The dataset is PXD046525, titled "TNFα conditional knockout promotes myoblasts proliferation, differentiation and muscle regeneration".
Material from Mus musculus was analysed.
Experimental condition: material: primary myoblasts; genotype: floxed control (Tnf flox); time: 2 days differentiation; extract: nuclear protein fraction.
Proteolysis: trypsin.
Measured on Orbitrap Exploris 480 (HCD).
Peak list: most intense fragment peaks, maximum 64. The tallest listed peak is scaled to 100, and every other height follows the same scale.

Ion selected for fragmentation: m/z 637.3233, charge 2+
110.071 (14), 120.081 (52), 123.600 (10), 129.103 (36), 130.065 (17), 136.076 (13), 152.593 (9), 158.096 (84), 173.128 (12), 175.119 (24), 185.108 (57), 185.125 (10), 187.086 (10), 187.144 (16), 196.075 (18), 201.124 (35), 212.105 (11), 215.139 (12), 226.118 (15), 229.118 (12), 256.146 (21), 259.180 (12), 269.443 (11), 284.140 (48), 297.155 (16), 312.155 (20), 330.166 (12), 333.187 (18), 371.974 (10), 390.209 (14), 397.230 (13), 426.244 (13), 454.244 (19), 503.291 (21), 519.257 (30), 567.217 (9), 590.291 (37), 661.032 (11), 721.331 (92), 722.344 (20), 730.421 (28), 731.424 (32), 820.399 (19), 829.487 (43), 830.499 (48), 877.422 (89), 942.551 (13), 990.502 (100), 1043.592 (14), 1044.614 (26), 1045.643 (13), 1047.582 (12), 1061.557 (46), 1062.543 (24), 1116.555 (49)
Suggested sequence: (+26.02)-WALGVMAADASR
Confidence: fairly high
Modified residues: an acetaldehyde adduct on the N-terminus; Precursor mass error: +2.8 ppm; Backbone bonds with an ion: 9 of 11; Protein's organism: Mus musculus; Precursor neutral mass: 1272.632 Da; Residues the ladder does not order: A8-D9, A10-S11
Assigned peaks: 175.119 y1; 333.187 y3; 519.257 y5; 590.291 y6; 721.331 y7; 820.399 y8; 877.422 y9; 990.502 y10; 1061.557 y11; 284.140 b2; 397.230 b3; 454.244 b4; 185.108 a1; 256.146 a2